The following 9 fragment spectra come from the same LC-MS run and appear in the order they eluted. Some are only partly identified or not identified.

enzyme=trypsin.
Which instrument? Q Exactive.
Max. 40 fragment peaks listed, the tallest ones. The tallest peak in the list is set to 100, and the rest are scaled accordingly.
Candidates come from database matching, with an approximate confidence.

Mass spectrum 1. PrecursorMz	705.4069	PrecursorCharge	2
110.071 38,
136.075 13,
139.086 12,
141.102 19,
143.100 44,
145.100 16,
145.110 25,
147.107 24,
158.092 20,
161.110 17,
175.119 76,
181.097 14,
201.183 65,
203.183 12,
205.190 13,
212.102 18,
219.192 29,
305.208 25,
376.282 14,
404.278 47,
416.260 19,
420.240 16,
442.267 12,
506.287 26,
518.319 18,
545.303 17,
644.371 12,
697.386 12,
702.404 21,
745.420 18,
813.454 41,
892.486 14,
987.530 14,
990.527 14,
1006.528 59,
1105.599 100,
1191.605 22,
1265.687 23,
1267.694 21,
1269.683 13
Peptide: no peptide assigned

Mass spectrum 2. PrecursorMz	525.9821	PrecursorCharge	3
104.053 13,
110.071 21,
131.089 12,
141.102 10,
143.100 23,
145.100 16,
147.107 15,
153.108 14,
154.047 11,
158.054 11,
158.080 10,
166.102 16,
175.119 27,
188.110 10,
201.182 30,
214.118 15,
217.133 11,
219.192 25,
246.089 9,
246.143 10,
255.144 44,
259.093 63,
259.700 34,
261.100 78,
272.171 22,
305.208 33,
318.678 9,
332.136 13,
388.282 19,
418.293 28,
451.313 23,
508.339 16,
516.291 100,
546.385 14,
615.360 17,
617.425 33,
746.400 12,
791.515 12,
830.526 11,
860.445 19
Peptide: K[+304.2054]LAVNMVPFPR (highly likely) / [+304.2054]-KLAVNMVPFPR (less likely)
Too few site-determining ions to place the modification firmly.
Error: -1.8 ppm
Peaks accounted for for the first candidate:
mz,ion
104.05,imm. M
175.12,y1
255.14,y2-NH3
272.17,y2
516.29,y4
546.39,b2
615.36,y5
617.43,b3
746.40,y6
860.45,y7

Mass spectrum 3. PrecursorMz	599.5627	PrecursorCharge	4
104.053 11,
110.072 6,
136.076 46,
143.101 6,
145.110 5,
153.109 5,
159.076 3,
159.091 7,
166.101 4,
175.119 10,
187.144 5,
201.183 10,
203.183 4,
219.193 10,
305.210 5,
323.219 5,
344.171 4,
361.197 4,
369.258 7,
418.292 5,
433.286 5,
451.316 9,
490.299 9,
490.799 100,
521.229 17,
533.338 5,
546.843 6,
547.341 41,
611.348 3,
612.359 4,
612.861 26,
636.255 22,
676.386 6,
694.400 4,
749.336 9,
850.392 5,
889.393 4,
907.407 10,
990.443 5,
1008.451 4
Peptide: no peptide assigned

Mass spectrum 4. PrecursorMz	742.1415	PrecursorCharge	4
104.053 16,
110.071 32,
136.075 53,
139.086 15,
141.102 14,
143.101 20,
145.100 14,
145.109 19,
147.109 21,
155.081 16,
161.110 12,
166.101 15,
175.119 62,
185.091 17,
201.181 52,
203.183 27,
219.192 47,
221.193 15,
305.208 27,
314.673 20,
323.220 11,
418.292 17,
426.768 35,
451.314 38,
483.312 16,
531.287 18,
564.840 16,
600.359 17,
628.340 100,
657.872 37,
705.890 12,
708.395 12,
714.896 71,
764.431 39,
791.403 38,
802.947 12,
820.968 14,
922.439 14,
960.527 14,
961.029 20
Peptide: [+304.2054]-K[+304.2054]DLYAN[+0.9840]NVLSGGTTMYPGIADR (highly likely) / [+304.2054]-K[+304.2054]DLYANN[+0.9840]VLSGGTTMYPGIADR (less likely)
Too few site-determining ions to place the modification firmly.
Error: -3.6 ppm
Peaks accounted for for the first candidate:
mz,ion
104.05,imm. M
136.08,imm. Y
155.08,internal PG
175.12,y1
314.67,y6 2+
426.77,b2 2+
483.31,b3 2+
531.29,y5
564.84,b4 2+
600.36,b5 2+
628.34,y6
657.87,b6 2+
705.89,b7-H2O 2+
714.90,b7 2+
764.43,b8 2+
791.40,y7
820.97,b9 2+
922.44,y8

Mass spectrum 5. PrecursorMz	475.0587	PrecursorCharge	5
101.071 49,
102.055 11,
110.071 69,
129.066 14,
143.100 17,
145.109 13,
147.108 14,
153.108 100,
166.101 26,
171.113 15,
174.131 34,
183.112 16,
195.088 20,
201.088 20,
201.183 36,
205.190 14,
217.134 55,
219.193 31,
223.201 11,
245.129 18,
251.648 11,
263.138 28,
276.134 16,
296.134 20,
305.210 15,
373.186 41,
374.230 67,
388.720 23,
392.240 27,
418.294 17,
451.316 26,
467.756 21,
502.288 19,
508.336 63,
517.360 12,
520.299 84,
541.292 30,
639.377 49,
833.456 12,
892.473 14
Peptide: [+304.2054]-SQPFQVAEVFTGHMGK[+304.2054] (almost certain)
Error: -1.9 ppm
Peaks accounted for:
mz,ion
101.07,imm. Q
102.06,imm. E
110.07,imm. H
296.13,internal TGH
305.21,intact tag
373.19,internal QPF
388.72,y4 2+
392.24,b1
451.32,y1
467.76,y6 2+
502.29,b2-H2O
508.34,y2
520.30,b2
541.29,y7 2+
639.38,y3
833.46,y5
892.47,b5

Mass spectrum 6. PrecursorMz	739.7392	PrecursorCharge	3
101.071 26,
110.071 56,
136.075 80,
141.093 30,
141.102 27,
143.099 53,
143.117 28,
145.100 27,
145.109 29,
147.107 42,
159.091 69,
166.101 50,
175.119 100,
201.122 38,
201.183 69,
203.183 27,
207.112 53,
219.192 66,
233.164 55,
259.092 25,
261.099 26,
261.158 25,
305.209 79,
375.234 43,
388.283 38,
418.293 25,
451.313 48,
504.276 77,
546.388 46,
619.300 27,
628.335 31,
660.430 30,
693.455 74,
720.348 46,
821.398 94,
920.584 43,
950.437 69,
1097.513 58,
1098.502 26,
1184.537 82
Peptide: K[+304.2054]LFIGGLSFETTDESLR (almost certain)
Error: -1.7 ppm
Peaks accounted for:
mz,ion
175.12,y1
305.21,intact tag
375.23,y3
504.28,y4
546.39,b2
619.30,y5
693.46,b3
720.35,y6
821.40,y7
920.58,b6
950.44,y8
1097.51,y9
1184.54,y10

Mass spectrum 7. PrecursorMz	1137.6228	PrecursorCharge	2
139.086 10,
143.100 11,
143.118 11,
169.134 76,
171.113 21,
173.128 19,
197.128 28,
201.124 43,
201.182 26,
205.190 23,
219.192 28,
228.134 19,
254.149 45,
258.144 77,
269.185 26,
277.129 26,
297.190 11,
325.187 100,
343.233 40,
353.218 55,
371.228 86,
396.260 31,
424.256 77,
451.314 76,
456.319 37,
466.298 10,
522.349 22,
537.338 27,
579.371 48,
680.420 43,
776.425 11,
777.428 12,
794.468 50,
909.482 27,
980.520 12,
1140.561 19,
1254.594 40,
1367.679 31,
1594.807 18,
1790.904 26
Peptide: ISLGLPVGAVINC[+57.0215]ADNTGAK[+304.2054] (almost certain)
Error: -2.0 ppm
Peaks accounted for:
mz,ion
143.12,internal LG-CO
169.13,internal PV-CO
171.11,internal LG
173.13,a2
197.13,internal PV
201.12,b2
228.13,internal IN
254.15,internal PVG
258.14,internal SLG
343.23,a4
353.22,b4-H2O
371.23,b4
451.31,y1
466.30,b5-H2O
522.35,y2
537.34,internal PVGAVI
579.37,y3
680.42,y4
777.43,y5-NH3
794.47,y5
909.48,y6
980.52,y7
1140.56,y8
1254.59,y9
1367.68,y10
1594.81,b16
1790.90,y15

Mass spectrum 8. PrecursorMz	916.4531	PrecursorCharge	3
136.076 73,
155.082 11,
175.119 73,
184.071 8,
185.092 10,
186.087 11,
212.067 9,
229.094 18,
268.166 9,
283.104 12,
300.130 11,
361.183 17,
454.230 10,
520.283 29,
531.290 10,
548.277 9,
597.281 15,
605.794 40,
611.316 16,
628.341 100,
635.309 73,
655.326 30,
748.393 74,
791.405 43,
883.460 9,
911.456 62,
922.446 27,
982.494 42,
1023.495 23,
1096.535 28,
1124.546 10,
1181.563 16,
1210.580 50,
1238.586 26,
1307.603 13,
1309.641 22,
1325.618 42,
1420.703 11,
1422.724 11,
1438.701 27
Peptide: no reliable match

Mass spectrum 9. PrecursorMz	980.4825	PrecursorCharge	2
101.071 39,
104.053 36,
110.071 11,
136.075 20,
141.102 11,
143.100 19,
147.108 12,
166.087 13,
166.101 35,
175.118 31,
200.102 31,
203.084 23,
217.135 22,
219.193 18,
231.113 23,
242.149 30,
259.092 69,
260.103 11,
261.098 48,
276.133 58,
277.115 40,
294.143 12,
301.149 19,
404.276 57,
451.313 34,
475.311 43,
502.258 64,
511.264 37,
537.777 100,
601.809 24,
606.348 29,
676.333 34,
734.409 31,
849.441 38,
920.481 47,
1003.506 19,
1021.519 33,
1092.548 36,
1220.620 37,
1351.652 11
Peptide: [+304.2054]-VAMQDATAQMAMLQF (almost certain)
Error: -3.4 ppm
Peaks accounted for:
mz,ion
101.07,imm. Q
104.05,imm. M
166.09,y1
276.13,y2-H2O
277.12,y2-NH3
294.14,y2
301.15,internal TAQ
404.28,b1
475.31,b2
606.35,b3
734.41,b4
849.44,b5
920.48,b6
1003.51,b7-H2O
1021.52,b7
1092.55,b8
1220.62,b9
1351.65,b10